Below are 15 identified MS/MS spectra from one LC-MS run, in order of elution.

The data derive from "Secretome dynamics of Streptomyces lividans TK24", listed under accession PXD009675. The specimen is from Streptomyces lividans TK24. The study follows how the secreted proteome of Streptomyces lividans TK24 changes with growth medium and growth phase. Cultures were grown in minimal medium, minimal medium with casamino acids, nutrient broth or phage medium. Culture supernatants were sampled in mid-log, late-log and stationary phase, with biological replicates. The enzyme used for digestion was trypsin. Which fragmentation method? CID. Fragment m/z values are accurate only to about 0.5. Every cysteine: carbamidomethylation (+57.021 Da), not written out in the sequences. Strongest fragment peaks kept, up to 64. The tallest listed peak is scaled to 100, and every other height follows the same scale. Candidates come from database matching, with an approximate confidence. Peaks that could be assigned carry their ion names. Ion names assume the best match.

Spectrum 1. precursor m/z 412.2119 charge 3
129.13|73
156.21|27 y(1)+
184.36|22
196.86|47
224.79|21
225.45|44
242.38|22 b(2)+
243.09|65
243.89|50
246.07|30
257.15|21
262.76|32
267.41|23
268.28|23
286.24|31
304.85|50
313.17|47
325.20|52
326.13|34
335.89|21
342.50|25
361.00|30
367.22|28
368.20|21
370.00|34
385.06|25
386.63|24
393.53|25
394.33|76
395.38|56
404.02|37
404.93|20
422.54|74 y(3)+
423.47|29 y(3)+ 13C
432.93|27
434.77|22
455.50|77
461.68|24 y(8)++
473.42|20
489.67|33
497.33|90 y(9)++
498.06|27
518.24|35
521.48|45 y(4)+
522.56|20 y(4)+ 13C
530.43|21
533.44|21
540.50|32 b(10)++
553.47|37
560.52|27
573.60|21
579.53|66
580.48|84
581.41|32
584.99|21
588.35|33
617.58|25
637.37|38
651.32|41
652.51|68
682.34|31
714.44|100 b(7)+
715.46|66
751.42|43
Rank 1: KIAATNDVHEH - firm
Mods: none | Formula: C52H83N17O18 | Precursor error: +3.0 ppm | Measured neutral mass: 1233.614 Da | Order taken from the database: K1-I2, A4-D7, H9-E10

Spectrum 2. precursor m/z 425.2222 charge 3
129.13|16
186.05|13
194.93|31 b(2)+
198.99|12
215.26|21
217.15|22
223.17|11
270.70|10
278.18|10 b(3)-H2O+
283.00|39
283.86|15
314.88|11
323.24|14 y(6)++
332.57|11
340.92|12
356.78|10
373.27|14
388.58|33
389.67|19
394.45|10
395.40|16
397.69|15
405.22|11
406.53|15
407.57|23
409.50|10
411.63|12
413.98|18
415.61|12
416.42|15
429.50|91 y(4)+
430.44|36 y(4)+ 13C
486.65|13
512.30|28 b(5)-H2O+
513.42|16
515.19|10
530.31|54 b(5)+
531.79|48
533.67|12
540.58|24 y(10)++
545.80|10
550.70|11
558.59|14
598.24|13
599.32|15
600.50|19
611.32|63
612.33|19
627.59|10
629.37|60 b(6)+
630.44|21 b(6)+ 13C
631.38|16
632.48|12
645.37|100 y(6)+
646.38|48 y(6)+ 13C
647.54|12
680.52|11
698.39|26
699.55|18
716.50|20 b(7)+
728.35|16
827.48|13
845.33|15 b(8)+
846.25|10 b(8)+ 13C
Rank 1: GHTAYVSEPGKK - firm
Mods: none | Formula: C56H88N16O18 | Precursor error: -1.2 ppm | Measured neutral mass: 1272.645 Da | Order taken from the database: G1-H2, T3-Y5, P9-K12

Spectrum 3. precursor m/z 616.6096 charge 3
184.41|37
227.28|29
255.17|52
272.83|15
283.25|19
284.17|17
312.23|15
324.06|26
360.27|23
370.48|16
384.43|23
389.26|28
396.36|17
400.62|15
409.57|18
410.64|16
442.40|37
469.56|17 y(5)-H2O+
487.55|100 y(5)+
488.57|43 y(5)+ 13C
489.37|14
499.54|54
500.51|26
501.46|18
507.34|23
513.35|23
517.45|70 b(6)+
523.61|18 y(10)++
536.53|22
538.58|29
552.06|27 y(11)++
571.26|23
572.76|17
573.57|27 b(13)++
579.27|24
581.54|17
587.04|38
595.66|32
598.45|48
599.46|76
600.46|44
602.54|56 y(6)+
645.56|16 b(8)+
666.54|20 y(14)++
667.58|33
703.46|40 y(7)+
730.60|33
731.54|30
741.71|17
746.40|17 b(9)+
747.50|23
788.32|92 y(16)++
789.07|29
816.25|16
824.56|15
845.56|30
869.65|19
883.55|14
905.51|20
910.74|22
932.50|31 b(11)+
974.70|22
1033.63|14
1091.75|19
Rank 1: GGSADEGATGEGRTDPASGR - firm
Mods: none | Formula: C70H114N26O33 | Precursor error: +1.5 ppm | Measured neutral mass: 1846.807 Da | Order taken from the database: G1-A4, D5-E6, G7-A8, G12-R13, P16-R20

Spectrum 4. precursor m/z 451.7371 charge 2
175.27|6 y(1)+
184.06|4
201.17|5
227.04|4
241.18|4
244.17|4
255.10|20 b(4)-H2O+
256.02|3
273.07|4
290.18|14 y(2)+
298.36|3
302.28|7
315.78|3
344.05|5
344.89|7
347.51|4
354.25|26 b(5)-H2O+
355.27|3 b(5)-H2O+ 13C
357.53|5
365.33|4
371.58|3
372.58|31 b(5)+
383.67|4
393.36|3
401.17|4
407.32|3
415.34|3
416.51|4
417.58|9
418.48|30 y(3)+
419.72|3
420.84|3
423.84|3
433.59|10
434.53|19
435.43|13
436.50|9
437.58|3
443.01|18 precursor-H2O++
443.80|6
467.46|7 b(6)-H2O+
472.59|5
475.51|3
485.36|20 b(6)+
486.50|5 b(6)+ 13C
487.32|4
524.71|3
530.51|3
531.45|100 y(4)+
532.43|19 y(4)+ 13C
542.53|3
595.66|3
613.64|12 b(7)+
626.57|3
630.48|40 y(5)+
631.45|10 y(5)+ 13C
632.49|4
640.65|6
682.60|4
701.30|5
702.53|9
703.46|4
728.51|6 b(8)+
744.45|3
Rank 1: GGSAVLQDR - firm
Mods: none | Formula: C36H63N13O14 | Precursor error: -2.3 ppm | Measured neutral mass: 901.460 Da | Order taken from the database: G1-A4

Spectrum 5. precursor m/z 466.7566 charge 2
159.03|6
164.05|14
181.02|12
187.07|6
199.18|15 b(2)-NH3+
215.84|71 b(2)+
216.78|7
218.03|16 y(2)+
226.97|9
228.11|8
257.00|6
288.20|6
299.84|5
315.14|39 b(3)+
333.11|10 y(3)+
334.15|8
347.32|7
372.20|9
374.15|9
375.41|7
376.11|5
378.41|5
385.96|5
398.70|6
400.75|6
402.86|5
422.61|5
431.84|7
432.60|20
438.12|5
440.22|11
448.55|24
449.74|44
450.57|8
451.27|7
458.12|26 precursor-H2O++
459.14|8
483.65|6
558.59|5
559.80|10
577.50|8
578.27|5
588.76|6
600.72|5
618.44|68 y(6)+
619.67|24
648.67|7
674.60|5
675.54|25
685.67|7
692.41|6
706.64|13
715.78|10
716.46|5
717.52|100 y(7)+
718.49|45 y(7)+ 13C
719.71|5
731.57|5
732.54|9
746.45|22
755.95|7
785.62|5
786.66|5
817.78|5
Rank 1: SQVSVVDAK - firm
Mods: none | Formula: C39H69N11O15 | Precursor error: +1.3 ppm | Measured neutral mass: 931.499 Da | Order taken from the database: S1-Q2, S4-V6, A8-K9

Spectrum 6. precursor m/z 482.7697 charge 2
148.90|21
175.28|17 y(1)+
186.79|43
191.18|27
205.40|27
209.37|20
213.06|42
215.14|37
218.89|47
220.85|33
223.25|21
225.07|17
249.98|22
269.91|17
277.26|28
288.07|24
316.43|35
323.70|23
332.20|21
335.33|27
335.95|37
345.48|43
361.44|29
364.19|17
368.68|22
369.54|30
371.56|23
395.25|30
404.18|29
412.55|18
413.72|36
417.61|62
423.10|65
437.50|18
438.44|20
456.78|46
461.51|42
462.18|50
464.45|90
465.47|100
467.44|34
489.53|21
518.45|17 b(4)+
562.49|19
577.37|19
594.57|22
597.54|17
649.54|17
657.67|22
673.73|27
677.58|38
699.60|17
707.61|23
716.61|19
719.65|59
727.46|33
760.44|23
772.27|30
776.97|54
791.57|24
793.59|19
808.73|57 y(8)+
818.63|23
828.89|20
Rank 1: RLTFGGSAR - firm
Mods: none | Formula: C41H69N15O12 | Precursor error: -0.2 ppm | Measured neutral mass: 963.525 Da | Order taken from the database: L2-F4, G5-A8

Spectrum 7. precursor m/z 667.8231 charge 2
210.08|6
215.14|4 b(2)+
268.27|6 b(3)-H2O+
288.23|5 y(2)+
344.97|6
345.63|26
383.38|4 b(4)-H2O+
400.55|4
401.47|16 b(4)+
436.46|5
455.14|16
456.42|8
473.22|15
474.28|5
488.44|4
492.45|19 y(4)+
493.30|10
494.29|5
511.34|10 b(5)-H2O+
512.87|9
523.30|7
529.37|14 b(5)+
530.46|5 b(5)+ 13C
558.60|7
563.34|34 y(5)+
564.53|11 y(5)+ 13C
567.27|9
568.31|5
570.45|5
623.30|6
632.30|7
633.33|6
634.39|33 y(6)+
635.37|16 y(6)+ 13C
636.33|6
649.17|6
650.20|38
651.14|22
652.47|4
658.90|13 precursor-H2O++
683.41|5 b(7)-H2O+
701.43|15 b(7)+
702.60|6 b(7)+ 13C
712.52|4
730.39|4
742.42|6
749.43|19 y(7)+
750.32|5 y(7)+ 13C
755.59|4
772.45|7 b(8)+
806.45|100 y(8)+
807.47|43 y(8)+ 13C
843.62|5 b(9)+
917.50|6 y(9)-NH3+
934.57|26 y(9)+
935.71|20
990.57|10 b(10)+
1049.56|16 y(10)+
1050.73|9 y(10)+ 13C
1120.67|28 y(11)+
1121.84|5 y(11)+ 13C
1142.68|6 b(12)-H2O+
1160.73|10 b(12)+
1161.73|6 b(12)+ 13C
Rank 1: LTADQGDAAM(ox)GLR - firm
Mods: oxidation on M10 | Formula: C53H91N17O21S | Precursor error: +1.5 ppm | Measured neutral mass: 1333.632 Da | Order taken from the database: L1-T2

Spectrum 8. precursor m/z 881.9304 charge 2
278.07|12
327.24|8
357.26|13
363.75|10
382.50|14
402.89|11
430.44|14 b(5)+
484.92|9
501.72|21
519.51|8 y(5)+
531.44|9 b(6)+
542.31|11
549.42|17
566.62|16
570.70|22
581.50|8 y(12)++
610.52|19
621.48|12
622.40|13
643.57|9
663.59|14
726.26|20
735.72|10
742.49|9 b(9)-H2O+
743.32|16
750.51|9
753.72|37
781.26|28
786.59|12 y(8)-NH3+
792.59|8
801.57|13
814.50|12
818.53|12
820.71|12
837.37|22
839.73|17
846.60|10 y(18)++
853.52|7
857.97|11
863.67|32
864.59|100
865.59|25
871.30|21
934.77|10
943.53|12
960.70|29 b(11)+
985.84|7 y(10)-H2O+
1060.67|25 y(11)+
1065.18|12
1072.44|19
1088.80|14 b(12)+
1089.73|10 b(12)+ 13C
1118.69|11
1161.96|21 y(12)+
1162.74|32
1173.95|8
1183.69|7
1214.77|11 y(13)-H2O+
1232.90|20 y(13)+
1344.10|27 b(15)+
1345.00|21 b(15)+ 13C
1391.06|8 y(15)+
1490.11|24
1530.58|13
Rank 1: AATEGTATGEAKGVVNTGE - firm
Mods: none | Formula: C71H119N21O31 | Precursor error: +4.6 ppm | Measured neutral mass: 1761.846 Da | Order taken from the database: A2-E4, G9-A11, G13-V14, N16-E19

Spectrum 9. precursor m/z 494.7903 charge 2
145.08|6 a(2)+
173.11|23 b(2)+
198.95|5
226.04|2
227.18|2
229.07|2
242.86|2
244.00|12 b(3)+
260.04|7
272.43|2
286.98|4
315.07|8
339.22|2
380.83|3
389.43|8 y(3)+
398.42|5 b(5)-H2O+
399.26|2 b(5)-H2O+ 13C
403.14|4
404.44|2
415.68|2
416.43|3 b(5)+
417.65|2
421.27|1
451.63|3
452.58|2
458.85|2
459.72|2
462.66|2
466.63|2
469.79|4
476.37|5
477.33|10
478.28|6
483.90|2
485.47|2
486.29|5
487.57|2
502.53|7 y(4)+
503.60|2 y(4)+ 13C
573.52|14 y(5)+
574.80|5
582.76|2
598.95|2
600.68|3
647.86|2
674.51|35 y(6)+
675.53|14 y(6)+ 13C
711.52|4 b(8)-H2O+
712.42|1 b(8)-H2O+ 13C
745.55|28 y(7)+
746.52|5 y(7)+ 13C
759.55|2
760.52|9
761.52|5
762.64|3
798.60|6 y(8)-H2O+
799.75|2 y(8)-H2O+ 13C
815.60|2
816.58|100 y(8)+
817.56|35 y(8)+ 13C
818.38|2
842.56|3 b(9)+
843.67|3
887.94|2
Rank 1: TAAATALELK - firm
Mods: none | Formula: C43H77N11O15 | Precursor error: +6.0 ppm | Measured neutral mass: 987.566 Da | Order taken from the database: T1-A2, E8-L9

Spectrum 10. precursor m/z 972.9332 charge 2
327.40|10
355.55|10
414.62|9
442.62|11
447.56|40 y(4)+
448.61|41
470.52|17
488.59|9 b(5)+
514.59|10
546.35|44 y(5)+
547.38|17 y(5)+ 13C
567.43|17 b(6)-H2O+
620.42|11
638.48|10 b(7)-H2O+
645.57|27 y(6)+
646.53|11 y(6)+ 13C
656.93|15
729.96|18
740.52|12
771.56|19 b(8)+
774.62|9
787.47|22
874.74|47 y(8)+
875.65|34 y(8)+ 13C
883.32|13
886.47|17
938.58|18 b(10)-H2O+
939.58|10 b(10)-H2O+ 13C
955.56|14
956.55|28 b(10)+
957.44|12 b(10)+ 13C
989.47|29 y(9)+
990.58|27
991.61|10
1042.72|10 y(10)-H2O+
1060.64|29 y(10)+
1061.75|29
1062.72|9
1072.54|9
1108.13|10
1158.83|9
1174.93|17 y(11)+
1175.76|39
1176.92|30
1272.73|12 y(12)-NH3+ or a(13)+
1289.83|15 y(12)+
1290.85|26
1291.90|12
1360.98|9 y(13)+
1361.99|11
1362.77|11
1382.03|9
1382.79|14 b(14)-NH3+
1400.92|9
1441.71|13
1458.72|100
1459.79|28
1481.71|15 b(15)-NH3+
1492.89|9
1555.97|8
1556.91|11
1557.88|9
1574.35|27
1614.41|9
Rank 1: ESGVDPADNADNDVVNSAR - firm
Mods: none | Formula: C76H121N25O35 | Precursor error: +3.2 ppm | Measured neutral mass: 1943.852 Da | Order taken from the database: E1-D5, N12-D13, N16-R19

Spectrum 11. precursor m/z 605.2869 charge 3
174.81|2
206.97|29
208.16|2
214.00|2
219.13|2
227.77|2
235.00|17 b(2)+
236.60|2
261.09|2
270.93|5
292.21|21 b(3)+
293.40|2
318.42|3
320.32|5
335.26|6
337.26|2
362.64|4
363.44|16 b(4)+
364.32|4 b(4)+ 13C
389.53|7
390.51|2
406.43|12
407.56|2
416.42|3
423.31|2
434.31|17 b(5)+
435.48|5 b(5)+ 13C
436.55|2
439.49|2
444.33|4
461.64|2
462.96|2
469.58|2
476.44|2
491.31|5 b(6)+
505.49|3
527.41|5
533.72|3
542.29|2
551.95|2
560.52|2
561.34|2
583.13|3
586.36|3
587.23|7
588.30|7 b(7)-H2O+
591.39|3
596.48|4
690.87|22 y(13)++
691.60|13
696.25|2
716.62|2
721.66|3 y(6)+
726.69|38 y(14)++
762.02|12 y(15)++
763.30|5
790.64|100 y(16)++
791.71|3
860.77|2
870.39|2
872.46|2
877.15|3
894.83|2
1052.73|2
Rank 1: AYGAAGDGVTDDTAAFRR - firm
Mods: none | Formula: C76H116N24O28 | Precursor error: -0.1 ppm | Measured neutral mass: 1812.839 Da | Order taken from the database: A1-Y2, D7-D12, T13-R18

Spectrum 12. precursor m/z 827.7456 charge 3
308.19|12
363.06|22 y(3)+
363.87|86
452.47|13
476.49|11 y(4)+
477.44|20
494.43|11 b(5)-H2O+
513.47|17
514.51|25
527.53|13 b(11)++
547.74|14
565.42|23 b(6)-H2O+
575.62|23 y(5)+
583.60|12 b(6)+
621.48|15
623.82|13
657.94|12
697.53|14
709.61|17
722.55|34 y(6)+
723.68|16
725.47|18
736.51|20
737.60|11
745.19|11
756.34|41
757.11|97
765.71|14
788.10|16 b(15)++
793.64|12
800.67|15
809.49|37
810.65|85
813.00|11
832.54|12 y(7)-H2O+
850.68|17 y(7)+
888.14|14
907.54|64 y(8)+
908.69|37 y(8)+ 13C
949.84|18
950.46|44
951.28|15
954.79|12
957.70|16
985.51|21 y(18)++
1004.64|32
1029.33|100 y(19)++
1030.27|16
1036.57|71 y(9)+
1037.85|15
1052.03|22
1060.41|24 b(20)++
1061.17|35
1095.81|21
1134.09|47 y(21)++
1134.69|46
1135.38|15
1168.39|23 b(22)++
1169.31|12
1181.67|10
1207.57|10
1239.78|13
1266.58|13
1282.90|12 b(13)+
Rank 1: TIPISAGSPDNKTYEGQM(ox)VISEK - firm
Mods: oxidation on M18 | Formula: C106H173N27O39S | Precursor error: +1.8 ppm | Measured neutral mass: 2480.215 Da | Order taken from the database: T1-I2, P3-I4, G7-N11, K12-T13, S21-E22

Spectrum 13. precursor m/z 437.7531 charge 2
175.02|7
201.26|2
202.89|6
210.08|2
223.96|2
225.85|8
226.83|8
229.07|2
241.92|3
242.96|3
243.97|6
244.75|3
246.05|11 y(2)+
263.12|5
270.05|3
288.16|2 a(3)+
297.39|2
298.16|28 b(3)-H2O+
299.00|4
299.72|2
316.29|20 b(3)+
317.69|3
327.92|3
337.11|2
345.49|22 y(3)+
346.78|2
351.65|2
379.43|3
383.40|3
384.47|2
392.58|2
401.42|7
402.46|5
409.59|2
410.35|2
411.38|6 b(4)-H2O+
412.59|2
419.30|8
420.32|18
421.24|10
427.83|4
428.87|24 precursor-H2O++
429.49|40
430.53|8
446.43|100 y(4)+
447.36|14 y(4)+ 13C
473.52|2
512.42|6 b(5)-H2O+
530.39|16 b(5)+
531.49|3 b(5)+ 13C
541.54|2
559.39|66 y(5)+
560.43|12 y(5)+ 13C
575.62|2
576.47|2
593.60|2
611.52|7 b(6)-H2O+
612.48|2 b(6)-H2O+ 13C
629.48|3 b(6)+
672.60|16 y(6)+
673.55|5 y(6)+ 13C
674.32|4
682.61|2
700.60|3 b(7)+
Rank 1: DSLLTVAR - firm
Mods: none | Formula: C37H67N11O13 | Precursor error: -0.4 ppm | Measured neutral mass: 873.492 Da | Order taken from the database: D1-S2

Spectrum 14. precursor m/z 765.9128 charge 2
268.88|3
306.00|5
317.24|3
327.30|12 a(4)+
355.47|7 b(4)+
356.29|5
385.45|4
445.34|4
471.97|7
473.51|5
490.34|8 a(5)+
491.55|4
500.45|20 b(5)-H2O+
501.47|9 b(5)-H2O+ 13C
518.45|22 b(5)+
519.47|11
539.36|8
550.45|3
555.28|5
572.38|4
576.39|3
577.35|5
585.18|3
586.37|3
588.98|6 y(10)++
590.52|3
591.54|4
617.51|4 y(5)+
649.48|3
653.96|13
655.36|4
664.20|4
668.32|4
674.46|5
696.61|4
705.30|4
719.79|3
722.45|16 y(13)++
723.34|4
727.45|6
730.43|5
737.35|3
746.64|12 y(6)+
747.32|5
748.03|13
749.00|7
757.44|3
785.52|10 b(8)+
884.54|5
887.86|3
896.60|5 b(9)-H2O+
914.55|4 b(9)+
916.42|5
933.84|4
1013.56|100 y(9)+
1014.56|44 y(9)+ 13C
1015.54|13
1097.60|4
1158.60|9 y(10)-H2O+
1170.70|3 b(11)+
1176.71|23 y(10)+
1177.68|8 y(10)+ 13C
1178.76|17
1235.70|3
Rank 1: SPGLYPGIEQQTLK - firm
Mods: none | Formula: C69H111N17O22 | Precursor error: +1.4 ppm | Measured neutral mass: 1529.811 Da | Order taken from the database: P2-L4, P6-I8, T12-K14

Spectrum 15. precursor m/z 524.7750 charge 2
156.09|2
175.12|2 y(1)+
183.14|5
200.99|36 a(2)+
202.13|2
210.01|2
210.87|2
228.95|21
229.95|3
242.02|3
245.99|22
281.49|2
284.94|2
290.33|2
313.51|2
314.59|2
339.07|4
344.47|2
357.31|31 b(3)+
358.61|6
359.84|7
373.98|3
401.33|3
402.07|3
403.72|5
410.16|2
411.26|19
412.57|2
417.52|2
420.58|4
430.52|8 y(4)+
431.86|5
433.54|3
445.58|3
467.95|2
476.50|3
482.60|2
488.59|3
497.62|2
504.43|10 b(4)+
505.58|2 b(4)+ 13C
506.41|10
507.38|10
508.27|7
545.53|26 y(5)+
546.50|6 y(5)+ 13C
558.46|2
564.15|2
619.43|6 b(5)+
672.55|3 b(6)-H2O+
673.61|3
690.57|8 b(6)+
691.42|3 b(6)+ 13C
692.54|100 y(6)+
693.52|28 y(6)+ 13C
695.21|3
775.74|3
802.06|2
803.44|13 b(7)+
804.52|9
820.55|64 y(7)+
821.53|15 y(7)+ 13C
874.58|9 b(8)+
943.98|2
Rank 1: DIQFDALAR - firm
Mods: none | Formula: C46H73N13O15 | Precursor error: +0.5 ppm | Measured neutral mass: 1047.535 Da | Order taken from the database: D1-I2